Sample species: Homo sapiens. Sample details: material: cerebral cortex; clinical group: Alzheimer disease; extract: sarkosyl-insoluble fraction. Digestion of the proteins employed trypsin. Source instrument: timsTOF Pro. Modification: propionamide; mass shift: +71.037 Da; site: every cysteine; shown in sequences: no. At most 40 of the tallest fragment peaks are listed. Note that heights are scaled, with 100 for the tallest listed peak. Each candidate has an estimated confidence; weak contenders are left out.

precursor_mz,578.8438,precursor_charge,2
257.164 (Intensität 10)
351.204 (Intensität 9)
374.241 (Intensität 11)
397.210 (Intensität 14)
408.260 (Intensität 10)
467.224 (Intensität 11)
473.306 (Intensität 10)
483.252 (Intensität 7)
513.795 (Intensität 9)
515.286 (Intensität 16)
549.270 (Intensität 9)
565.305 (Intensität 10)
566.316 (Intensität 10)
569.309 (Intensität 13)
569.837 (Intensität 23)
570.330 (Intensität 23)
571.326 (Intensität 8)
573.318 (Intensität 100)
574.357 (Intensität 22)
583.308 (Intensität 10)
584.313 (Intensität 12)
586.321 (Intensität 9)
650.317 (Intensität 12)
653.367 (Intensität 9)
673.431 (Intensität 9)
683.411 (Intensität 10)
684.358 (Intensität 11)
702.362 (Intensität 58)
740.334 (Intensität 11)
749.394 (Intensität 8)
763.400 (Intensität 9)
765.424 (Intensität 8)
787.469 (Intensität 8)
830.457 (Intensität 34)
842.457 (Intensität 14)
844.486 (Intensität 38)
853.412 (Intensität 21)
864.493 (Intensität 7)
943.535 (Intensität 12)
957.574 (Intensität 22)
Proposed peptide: QALGNVTVVQK
Assignment confidence: confident
Other possibilities: none
Backbone bonds with an ion: 7 of 10; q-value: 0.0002; Taxon: Homo sapiens; Observed mass: 1155.673 Da; Peptide ends: one end was not made by the enzyme; Residues whose order the peaks leave open: Q1-A2, V9-K11
Matched peaks:
844.486  y8+
570.330  prec-NH3++
569.837  prec-H2O++
957.574  y9+
574.357  y5+
467.224  b5-NH3+
374.241  y3+
684.358  b7+
473.306  y4+
565.305  b6-H2O+
583.308  b6+
673.431  y6+
765.424  b8-H2O+
787.469  y7+
864.493  b9-H2O+